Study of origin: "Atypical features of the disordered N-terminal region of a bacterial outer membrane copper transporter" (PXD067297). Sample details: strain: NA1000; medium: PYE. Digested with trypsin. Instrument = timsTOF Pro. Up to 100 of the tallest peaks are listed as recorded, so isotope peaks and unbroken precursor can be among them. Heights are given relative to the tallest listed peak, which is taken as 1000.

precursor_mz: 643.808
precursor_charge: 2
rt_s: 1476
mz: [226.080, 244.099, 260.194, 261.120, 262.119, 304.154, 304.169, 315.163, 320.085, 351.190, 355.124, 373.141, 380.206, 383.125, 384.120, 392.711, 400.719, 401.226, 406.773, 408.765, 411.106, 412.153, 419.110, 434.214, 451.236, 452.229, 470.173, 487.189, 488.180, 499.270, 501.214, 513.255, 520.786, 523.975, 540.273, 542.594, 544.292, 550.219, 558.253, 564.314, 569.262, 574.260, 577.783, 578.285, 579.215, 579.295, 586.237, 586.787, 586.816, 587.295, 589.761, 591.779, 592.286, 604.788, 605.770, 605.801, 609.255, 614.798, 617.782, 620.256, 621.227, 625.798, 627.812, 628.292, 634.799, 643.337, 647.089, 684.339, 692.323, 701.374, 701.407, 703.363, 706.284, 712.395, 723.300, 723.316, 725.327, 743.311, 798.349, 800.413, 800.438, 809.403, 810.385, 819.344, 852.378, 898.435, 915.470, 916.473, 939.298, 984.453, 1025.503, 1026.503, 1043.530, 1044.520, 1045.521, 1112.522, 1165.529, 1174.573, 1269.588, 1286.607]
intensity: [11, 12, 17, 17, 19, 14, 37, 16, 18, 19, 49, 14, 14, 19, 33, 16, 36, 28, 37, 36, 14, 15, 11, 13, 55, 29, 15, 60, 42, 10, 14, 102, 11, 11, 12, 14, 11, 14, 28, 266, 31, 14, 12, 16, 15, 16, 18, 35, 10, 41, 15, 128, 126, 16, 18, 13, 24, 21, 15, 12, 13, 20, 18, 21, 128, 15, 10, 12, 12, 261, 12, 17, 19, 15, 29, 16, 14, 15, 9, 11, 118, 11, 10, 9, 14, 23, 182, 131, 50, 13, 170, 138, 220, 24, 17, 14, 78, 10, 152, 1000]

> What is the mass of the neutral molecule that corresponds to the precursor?
1285.601 Da, which is the difference m/z − 1.00728 multiplied by 2.

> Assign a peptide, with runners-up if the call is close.
NEQDVHLFER (99%)

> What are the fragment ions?
b2-18: 226.080
y5^2: 351.190
b3-17: 355.124
y6^2: 400.719
y3: 451.236
y8-18^2: 513.255
a5: 558.253
y4: 564.314
y9-18^2: 577.783
y9-17^2: 578.285
b5: 586.237
y9^2: 586.787
y9^2 iso1: 587.295
prec-18^2: 634.799
y5-17: 684.339
y5: 701.374
b6-17: 706.284
b6: 723.300
y6: 800.438
y7-17: 898.435
y7: 915.470
y7 iso1: 916.473
y8-18: 1025.503
y8-18 iso1: 1026.503
y8: 1043.530
b9: 1112.522
prec: 1286.607